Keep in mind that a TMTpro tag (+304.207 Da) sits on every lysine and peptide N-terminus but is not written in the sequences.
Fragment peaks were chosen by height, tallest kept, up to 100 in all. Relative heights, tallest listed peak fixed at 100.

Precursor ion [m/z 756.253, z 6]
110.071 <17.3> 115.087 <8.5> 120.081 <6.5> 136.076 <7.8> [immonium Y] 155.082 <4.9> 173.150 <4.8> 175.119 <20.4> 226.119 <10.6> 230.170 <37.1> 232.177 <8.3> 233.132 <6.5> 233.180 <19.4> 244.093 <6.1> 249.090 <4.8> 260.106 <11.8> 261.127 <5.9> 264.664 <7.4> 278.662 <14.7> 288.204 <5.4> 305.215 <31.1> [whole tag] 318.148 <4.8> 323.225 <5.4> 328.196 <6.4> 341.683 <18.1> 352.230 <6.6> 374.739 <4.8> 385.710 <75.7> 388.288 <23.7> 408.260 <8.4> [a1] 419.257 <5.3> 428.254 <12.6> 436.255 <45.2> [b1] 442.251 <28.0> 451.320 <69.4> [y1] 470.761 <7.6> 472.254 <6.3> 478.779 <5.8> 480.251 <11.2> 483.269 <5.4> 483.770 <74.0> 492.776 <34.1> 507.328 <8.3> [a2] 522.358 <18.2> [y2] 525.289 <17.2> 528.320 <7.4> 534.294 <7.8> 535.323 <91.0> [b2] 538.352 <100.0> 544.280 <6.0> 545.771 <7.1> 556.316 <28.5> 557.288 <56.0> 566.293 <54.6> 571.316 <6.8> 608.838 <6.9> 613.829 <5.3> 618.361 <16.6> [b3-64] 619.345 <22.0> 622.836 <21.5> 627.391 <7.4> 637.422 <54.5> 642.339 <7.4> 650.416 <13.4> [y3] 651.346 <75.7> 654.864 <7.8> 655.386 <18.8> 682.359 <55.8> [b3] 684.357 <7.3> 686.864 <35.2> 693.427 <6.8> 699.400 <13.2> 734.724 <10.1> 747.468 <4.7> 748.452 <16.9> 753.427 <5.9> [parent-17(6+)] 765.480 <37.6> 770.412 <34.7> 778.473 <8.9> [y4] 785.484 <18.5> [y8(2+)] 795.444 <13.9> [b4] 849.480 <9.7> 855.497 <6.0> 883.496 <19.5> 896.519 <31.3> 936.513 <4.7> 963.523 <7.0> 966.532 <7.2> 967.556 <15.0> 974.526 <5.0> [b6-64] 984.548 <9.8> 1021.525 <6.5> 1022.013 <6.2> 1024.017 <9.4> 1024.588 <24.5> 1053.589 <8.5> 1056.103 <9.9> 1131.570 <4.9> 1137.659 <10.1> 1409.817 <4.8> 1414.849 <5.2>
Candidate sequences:
#1 MVM(ox)IQDGPQNTGADKPLRITGDPYKVQQAK (0.90)
Modifications: oxidation on M3 | Calculated mass: 4531.5037 Da | Share of listed intensity explained: 23% | Bond coverage: 9 of 29 | Taxon: Homo sapiens | Residues the ladder does not order: Q5-D22, P23-V26

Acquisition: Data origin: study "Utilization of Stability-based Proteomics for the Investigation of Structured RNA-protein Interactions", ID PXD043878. Taxon: Homo sapiens. Proteolysis was carried out with trypsin. The instrument was Orbitrap Exploris 480, and the fragmentation method was HCD.